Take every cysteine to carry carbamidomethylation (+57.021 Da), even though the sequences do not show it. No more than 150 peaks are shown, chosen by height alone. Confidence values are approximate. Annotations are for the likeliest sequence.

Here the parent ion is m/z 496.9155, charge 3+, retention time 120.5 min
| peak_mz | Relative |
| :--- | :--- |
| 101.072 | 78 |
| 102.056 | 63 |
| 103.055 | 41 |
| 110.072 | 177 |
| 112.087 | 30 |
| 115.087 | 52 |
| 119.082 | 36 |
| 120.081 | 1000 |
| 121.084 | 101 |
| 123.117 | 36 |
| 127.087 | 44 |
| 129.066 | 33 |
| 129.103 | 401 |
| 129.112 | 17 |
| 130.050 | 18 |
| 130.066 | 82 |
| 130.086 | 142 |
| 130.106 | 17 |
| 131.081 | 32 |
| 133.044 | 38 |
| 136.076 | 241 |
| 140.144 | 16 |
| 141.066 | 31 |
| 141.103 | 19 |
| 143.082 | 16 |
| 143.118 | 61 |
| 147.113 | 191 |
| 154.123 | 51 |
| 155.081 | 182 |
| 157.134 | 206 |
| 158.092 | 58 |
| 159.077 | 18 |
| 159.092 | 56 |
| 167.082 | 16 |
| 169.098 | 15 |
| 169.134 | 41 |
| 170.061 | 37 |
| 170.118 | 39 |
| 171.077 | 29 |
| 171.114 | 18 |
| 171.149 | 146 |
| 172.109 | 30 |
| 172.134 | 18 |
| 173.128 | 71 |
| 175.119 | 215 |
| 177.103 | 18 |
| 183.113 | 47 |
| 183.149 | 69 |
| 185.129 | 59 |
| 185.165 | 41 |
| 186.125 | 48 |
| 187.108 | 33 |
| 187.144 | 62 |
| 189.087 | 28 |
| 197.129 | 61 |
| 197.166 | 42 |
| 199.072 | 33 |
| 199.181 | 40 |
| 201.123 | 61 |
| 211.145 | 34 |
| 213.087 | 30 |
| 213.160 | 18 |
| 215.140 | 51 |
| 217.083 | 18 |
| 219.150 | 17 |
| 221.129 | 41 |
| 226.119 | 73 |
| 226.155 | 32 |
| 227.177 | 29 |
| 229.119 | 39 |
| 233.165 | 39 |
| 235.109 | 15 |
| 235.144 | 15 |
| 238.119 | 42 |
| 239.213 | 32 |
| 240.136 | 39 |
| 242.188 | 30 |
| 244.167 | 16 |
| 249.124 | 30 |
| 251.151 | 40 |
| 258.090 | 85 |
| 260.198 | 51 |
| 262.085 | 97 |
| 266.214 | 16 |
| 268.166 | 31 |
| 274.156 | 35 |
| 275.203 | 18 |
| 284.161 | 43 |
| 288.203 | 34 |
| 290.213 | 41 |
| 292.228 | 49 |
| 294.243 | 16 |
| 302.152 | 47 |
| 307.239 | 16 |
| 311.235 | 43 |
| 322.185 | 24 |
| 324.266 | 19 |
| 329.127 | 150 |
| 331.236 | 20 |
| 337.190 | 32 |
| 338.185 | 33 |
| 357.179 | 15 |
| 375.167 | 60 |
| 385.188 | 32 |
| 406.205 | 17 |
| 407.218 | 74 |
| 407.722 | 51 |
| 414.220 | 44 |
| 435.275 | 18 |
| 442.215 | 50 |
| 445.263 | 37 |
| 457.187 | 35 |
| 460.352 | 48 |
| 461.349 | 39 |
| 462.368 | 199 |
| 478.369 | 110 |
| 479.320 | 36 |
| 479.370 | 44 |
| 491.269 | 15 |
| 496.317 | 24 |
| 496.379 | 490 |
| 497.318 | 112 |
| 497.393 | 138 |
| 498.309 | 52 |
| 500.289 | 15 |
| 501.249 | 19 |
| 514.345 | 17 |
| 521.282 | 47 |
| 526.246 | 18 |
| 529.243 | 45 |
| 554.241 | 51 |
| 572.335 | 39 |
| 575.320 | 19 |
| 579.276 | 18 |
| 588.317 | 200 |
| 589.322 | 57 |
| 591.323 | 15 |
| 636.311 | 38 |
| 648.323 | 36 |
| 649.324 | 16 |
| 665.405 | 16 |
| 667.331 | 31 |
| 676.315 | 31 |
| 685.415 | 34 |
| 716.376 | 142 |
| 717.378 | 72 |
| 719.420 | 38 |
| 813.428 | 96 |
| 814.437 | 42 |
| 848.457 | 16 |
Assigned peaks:
147.113: y1
260.198: y2
331.236: y3
491.269: y4
588.317: y5
716.376: y7
813.428: y8
407.218: y8(2+)
262.085: b2
375.167: b3
529.243: b5
676.315: b6
129.103: y1-H2O
130.086: y1-NH3
242.188: y2-H2O
501.249: a5
226.119: int PGA
268.166: int LPG
302.152: int PGF
329.127: int APC
442.215: int PCAI
554.241: int PGAPCA
120.081: imm. F
133.044: imm. C(cam)
121.084: imm. F 13C
407.722: y8(2+) 13C
589.322: y5 13C
717.378: y7 13C
814.437: y8 13C
Rank 1: TCLPGFPGAPCAIK (confidence 0.99)
Modifications: only the fixed ones; Elemental formula: C66H105N17O18S2; Mass error: -1.2 ppm; Explained intensity: 36%; Bonds covered: 10 of 13; Observed mass: 1487.725 Da; Order not fixed by the main ion series: T1-C2, P4-G5, G8-A9

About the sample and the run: Source organism: Homo sapiens. Cleaved with trypsin. Fragmented using HCD.